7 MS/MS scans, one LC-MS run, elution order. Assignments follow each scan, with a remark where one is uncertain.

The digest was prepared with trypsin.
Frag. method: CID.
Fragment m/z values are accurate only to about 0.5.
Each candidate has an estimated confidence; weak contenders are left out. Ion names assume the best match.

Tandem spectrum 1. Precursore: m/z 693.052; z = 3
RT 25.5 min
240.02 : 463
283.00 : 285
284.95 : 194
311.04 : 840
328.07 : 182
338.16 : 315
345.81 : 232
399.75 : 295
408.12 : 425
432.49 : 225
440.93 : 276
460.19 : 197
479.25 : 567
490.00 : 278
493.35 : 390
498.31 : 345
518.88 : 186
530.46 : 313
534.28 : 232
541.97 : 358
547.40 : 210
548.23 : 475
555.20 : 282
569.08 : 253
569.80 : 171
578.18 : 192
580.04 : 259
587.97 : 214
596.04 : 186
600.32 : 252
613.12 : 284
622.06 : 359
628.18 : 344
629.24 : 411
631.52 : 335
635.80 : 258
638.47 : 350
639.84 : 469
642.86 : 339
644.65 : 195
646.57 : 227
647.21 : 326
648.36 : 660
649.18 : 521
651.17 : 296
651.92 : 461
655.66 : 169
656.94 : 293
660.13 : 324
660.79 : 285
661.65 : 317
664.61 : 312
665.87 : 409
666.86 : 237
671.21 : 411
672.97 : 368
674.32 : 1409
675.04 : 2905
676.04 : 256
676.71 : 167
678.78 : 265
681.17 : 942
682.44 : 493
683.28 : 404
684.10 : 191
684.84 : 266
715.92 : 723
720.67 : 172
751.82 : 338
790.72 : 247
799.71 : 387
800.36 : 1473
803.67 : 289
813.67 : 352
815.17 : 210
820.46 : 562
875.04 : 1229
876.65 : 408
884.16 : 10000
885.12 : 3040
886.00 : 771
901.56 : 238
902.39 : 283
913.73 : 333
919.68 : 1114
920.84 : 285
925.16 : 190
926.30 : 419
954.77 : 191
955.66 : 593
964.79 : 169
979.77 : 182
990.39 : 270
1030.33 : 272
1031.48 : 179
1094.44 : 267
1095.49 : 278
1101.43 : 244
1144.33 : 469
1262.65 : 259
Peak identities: 1094.44 (y_10), 1262.65 (y_12), 800.36 (y_16 2+), 884.16 (y_18 2+), 919.68 (y_19 2+), 240.02 (b_3), 311.04 (b_4), 408.12 (b_5), 479.25 (b_6), 647.21 (b_8), 875.04 (y_18-H2O 2+), 629.24 (b_8-H2O)
Interpretation: PAAAPAPAPAPAPAPAKPKEEK (firm, 99%)
Mods: none | Calculated monoisotopic mass: 2076.1368 Da | Bonds covered: 7 of 21

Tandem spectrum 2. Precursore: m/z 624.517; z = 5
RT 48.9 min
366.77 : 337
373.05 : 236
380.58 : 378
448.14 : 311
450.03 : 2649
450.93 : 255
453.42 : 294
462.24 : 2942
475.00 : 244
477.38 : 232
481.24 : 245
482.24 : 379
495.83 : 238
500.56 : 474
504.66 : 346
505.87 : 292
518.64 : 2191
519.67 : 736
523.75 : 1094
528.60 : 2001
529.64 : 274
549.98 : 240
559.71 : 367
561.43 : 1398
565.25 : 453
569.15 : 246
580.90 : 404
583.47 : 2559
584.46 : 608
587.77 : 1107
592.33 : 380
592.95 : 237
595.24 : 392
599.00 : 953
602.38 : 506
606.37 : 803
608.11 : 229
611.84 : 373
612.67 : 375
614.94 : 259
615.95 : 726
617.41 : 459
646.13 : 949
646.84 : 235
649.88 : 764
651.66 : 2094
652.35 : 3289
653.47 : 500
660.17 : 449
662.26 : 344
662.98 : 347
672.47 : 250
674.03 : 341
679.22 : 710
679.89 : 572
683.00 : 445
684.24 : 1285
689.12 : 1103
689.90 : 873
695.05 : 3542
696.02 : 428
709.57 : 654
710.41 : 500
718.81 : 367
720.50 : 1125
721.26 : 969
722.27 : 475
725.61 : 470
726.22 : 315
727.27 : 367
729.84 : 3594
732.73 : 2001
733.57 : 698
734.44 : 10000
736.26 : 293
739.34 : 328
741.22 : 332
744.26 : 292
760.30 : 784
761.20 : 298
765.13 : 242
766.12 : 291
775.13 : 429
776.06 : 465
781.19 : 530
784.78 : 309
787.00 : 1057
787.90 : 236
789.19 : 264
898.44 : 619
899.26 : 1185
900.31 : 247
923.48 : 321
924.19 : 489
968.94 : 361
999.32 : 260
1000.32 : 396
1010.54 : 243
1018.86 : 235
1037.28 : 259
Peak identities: 744.26 (y_6), 898.44 (y_8), 450.03 (y_8 2+), 523.75 (y_14 3+), 561.43 (y_15 3+), 599.00 (y_16 3+), 695.05 (y_19 3+), 732.73 (y_20 3+), 787.00 (y_21 3+), 760.30 (b_7), 923.48 (b_8), 462.24 (b_8 2+), 518.64 (b_9 2+), 583.47 (b_10 2+), 761.20 (b_7 isotope)
Interpretation: ALSDHHVYLEGTLLKPNMVTPGHAC[Carbamidomethyl]TQK selected as M+1 (fair, 65%) / ALSDHHVYLEGTLLKPNMVTPGHAC[Carbamidomethyl]TQ[Deamidated]K (speculative, 20%)
A deamidated peptide is hard to tell from a heavier isotope of the unmodified one.

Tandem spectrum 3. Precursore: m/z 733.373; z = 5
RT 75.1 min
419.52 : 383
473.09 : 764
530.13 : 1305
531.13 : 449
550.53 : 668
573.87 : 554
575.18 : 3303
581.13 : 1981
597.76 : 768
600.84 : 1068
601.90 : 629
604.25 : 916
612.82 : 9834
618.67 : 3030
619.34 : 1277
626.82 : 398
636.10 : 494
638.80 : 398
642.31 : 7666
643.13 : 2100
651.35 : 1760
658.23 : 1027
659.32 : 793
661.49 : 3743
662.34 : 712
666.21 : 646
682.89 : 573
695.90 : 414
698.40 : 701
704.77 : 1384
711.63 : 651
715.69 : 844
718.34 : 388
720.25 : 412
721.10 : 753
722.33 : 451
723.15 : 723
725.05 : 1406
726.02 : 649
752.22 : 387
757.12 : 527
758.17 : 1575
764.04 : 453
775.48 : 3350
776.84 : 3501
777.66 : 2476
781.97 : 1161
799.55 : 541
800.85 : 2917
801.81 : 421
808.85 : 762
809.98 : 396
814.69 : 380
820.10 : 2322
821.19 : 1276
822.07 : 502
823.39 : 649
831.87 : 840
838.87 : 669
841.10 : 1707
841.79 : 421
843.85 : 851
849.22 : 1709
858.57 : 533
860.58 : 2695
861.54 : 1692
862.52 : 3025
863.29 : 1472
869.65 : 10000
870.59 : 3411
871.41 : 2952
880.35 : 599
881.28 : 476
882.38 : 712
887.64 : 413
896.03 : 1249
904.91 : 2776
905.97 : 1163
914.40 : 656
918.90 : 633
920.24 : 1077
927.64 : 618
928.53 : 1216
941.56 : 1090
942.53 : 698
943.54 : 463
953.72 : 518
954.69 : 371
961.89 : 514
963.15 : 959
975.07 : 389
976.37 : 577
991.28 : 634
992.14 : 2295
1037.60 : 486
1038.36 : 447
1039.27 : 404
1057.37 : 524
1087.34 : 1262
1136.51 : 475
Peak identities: 600.84 (y_11 2+), 651.35 (y_12 2+), 725.05 (y_13 2+), 775.48 (y_14 2+), 841.10 (y_15 2+), 869.65 (y_16 2+), 904.91 (y_17 2+), 618.67 (b_17 3+), 963.15 (b_18 2+), 642.31 (b_18 3+), 661.49 (b_19 3+)
Interpretation: LGQHVPTLHPTSEELTIAGMTFTTFDLGGHVQAR selected as M+1 (tentative, 50%)

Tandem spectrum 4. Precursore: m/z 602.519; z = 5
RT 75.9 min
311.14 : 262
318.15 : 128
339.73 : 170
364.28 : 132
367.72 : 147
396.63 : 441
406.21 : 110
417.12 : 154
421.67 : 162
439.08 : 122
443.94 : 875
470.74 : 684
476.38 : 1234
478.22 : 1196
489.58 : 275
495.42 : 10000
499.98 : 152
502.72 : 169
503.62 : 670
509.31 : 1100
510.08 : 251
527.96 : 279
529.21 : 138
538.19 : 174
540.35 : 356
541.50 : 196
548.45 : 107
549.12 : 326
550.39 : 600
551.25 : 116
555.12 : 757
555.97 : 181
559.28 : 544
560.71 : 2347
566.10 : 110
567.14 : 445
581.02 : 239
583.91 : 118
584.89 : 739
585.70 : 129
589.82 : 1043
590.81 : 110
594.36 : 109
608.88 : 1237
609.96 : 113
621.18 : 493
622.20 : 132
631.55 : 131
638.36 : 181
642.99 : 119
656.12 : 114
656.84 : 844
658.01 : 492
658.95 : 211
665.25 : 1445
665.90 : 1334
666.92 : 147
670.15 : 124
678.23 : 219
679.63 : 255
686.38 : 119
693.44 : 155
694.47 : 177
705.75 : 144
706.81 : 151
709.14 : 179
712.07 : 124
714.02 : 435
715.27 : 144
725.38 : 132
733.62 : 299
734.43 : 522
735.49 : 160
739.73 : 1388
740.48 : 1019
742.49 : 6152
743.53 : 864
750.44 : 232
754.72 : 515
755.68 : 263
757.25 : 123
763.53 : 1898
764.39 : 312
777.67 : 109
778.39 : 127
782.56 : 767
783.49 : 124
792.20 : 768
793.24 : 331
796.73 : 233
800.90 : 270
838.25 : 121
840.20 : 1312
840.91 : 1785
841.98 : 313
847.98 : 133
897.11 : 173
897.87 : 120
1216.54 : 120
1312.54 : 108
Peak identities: 478.22 (y_10 2+), 527.96 (y_11 2+), 584.89 (y_12 2+), 742.49 (y_15 2+), 495.42 (y_15 3+), 840.91 (y_17 2+), 560.71 (y_17 3+), 739.73 (y_22 3+), 550.39 (b_5), 621.18 (b_6), 311.14 (b_6 2+), 678.23 (b_7), 559.28 (b_11 2+), 608.88 (b_12 2+), 665.25 (b_13 2+), 714.02 (b_14 2+), 763.53 (b_15 2+), 509.31 (y_5-NH3), 551.25 (b_5 isotope), 622.20 (b_6 isotope)
Interpretation: HIADLAGNPDLVLPVPAFNVIN[Deamidated]GGSHAGNK (good, 95%)
Mods: deamidation on N22 | Calculated monoisotopic mass: 3007.5516 Da | Bonds covered: 12 of 29

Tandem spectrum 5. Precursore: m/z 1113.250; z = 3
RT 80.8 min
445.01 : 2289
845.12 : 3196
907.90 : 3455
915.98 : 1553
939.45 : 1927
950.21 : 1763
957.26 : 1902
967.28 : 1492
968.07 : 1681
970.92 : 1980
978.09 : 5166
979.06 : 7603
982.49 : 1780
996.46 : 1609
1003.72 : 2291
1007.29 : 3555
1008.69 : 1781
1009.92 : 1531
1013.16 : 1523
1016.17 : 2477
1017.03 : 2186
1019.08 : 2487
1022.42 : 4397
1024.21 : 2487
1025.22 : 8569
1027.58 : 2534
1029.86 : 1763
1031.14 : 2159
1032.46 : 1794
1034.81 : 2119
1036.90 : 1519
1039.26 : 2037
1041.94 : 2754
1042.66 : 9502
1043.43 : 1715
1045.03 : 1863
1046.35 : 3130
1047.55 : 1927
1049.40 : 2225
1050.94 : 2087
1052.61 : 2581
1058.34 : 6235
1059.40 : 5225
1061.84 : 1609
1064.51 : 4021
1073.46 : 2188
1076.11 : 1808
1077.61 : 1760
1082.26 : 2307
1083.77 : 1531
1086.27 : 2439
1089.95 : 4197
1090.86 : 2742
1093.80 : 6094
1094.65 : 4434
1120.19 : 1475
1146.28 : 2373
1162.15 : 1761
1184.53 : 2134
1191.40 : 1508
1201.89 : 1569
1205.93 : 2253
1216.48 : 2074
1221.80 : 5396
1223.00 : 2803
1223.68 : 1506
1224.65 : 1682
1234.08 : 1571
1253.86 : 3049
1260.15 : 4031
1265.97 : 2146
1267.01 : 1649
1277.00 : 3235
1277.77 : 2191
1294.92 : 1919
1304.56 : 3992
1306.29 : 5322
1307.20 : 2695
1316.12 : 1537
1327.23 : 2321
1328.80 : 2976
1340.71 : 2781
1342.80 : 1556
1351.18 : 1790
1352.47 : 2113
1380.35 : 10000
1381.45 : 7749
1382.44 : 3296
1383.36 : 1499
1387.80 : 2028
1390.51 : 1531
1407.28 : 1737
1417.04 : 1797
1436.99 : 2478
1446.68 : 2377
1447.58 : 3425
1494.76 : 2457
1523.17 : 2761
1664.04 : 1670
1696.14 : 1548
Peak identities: 1022.42 (y_20 2+), 1306.29 (y_26 2+), 1436.99 (y_28 2+), 1494.76 (y_29 2+), 968.07 (b_18 2+), 1446.68 (b_27 2+), 1064.51 (b_31 3+), 445.01 (y_9 2+ or y_5)
Interpretation: VIHDNFGIVEGLMTTVHAITATQKTVDGPSGK selected as M+1 (tentative, 55%)

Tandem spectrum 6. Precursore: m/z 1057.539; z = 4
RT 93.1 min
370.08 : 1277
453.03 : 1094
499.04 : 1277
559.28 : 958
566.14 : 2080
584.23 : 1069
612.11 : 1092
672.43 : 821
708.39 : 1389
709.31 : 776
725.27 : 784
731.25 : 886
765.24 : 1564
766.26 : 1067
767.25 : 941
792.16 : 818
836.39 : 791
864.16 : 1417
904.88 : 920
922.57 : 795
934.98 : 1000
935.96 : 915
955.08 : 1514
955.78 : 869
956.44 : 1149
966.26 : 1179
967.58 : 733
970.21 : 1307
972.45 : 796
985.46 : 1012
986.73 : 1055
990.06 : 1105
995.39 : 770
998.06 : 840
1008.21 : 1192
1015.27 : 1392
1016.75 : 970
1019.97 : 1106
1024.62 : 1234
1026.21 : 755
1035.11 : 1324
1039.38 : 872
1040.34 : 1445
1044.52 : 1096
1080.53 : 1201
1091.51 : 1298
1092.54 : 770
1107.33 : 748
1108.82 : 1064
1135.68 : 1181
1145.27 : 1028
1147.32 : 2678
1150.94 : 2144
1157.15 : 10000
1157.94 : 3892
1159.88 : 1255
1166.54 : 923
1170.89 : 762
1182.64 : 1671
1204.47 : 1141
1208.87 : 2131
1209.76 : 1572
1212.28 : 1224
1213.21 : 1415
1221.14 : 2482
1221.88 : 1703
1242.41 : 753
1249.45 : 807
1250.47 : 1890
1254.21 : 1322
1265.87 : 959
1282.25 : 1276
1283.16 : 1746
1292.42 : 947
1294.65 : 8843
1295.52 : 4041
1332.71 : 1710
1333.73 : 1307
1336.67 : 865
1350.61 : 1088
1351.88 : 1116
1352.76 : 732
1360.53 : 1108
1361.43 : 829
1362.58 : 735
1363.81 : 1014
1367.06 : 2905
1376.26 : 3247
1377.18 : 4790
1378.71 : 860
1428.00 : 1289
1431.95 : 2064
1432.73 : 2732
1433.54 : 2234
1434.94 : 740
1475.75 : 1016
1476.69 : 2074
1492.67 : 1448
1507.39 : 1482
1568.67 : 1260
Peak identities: 708.39 (y_6), 765.24 (y_7), 836.39 (y_8), 1208.87 (y_20 2+), 1282.25 (y_21 2+), 1332.71 (y_22 2+), 1376.26 (y_23 2+), 1432.73 (y_24 2+), 1568.67 (y_27 2+), 1091.51 (b_10), 1475.75 (b_14), 970.21 (b_18 2+), 1249.45 (b_22 2+), 1363.81 (b_24 2+), 1428.00 (b_25 2+), 1492.67 (b_26 2+), 995.39 (b_26 3+), 1080.53 (y_10 or y_18 2+), 709.31 (y_6 isotope), 1092.54 (b_10 isotope)
Interpretation: KYSVWIGGSILASLSTFQQMWITKQEYDEAGPSIVHR selected as M+1 (fair, 80%) / KYSVWIGGSILASLSTFQQMWITKQ[Deamidated]EYDEAGPSIVHR (speculative, 10%)

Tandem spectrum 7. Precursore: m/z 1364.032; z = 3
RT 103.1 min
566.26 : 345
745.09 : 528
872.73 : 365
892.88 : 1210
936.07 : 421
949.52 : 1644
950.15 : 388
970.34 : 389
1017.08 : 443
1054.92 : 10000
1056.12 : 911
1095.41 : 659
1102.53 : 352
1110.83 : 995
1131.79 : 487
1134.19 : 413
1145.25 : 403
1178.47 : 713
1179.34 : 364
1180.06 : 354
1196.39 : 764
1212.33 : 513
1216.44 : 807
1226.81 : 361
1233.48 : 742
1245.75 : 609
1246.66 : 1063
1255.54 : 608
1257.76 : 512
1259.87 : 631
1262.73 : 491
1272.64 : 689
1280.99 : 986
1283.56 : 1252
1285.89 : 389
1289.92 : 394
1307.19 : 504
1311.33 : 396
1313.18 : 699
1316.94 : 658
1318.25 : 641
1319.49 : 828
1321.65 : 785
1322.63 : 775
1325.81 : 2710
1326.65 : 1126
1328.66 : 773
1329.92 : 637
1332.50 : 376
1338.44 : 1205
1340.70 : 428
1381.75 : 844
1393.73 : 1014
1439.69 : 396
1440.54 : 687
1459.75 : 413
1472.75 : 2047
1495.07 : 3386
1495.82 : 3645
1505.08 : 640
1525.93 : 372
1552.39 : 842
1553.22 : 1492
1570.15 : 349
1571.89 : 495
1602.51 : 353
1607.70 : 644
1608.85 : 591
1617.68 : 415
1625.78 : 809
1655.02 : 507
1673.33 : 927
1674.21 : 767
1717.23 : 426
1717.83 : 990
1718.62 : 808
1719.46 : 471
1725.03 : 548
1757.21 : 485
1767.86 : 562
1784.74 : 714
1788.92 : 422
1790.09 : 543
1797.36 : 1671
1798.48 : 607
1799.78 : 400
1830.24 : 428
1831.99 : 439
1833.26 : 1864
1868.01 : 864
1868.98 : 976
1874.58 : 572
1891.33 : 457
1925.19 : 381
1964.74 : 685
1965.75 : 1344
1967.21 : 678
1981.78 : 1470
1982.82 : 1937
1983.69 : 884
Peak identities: 1784.74 (y_14), 892.88 (y_14 2+), 949.52 (y_15 2+), 1054.92 (y_17 2+), 1246.66 (y_21 2+), 1325.81 (y_23 2+), 1495.07 (y_26 2+), 1552.39 (y_27 2+), 1673.33 (y_29 2+), 1797.36 (y_31 2+), 1868.01 (y_33 2+), 1439.69 (b_13), 1981.78 (b_19), 1767.86 (y_14-NH3), 1283.56 (y_34 3+ or a_12), 1982.82 (b_19 isotope)
Interpretation: LQIAAC[Carbamidomethyl]SNQDPLQGTTGLIPLLGIDVWEHAYYLQYK selected as M+1 (tentative, 50%) / LQIAAC[Carbamidomethyl]SN[Deamidated]QDPLQGTTGLIPLLGIDVWEHAYYLQYK (speculative, 15%) / LQIAAC[Carbamidomethyl]SNQ[Deamidated]DPLQGTTGLIPLLGIDVWEHAYYLQYK (speculative, 15%) / LQ[Deamidated]IAAC[Carbamidomethyl]SNQDPLQGTTGLIPLLGIDVWEHAYYLQYK (speculative, 5%)